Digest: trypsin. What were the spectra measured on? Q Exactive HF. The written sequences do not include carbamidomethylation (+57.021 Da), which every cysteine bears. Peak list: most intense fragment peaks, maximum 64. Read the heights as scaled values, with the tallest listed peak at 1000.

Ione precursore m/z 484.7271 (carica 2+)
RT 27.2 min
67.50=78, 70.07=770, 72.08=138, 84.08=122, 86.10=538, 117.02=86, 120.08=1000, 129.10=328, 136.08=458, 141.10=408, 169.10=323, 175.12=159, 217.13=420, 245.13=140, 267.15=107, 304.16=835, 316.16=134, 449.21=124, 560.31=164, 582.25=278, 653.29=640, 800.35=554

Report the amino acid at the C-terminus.
R (arginine).

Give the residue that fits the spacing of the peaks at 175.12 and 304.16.
The residue matching the gap of 129.04 is glutamate (E), residue mass 129.04.

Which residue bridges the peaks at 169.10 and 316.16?
The difference is 147.06, which corresponds to phenylalanine (F), residue mass 147.07.

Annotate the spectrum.
120.08 imm(F)
304.16 y2
70.07 imm(P)
653.29 y5
800.35 y6
136.08 imm(Y)
217.13 internal PF-CO
141.10 a2
169.10 b2
582.25 y4
175.12 y1
245.13 internal PF
316.16 b3
449.21 y7++

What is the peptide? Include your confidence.
APFAYDER 99%

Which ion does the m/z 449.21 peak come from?
Ion y7++ is the peak at m/z 449.21: the last 7 residues (PFAYDER), charge 2+.

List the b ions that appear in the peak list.
b2 and b3.

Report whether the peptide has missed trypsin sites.
It has none.